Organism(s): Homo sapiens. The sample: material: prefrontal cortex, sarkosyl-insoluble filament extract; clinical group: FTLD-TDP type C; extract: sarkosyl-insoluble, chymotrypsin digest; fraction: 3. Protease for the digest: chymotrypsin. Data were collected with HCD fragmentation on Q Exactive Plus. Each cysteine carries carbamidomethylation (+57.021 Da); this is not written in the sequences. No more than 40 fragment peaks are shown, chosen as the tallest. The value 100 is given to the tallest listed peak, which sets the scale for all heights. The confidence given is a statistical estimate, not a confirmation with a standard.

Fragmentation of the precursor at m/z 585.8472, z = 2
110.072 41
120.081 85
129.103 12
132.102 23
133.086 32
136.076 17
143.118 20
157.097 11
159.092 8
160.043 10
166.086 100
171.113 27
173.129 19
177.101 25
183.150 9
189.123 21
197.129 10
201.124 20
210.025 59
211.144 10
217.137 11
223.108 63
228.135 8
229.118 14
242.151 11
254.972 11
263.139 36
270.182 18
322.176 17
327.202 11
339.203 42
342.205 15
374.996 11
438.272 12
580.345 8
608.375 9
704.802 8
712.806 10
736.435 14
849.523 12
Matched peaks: 166.086 is y(1) +F, 223.108 is y(2) +G, 322.176 is y(3) +V, 171.113 is b(2) +LG, 242.151 is b(3) +A, 339.203 is b(4) +P, 580.345 is b(6) +LQ, 736.435 is b(8) +VG, 849.523 is b(9) +L, 143.118 is a(2), 129.103 is int. VG-CO, 157.097 is int. VG, 183.150 is int. PL-CO, 211.144 is int. PL, 228.135 is int. QV, 270.182 is int. VGL, 327.202 is int. GLVG, 438.272 is int. PLQV, 608.375 is int. PLQVGL, 120.081 is immonium F
Interpretation: LGAPLQVGLVGF (99%)
Calculated mass: 1169.6808 Da | Share of listed intensity explained: 55% | Bond coverage: 8 of 11 | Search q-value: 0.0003 | Protein match: Sideroflexin-3 (SFXN3, Q9BWM7)